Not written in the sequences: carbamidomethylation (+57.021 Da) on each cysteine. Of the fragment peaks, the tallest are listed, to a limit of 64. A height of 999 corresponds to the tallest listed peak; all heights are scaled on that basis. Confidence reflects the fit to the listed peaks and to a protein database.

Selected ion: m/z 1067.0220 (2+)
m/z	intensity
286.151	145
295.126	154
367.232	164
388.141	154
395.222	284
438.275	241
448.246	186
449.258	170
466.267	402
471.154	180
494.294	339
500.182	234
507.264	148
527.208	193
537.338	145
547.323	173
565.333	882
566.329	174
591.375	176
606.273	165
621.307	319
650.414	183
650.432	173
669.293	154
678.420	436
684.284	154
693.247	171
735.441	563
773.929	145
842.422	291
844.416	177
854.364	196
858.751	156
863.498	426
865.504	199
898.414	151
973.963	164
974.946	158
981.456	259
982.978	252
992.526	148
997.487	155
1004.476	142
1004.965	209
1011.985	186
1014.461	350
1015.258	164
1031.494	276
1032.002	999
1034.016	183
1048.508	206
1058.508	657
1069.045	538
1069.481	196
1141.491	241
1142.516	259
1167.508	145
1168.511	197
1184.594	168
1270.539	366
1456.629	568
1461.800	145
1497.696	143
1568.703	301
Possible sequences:
1. APPSIVLGQEQDNYGGGFQR, probability 0.99
PTMs: none | Matched intensity: 40% | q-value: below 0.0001 | Taxon: Mus musculus | Observed mass: 2132.029 Da | Order not fixed by the main ion series: P3-I5, Q11-D12, N13-Y14, G17-R20
Peak annotations: 286.151 y2-NH3, 466.267 b5, 494.294 internal-PPSIV, 507.264 y4, 537.338 a6, 547.323 b6-H2O, 565.333 b6, 621.307 y6, 678.420 b7, 735.441 b8, 863.498 b9, 898.414 y8, 973.963 y18-H2O²⁺, 982.978 y18²⁺, 992.526 b10, 1031.494 y19²⁺, 1058.508 precursor-NH3²⁺, 1141.491 y10, 1270.539 y11, 1568.703 y14

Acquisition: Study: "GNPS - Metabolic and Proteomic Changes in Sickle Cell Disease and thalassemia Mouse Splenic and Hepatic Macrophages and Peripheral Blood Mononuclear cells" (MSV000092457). Sampled organism(s): Mus musculus. Sample details: material: spleen macrophages; health: beta-thalassemia; genotype: Hbbth3/+ (heterozygous beta1/beta2 globin deletion). Protease: trypsin. The instrument was timsTOF Pro 2.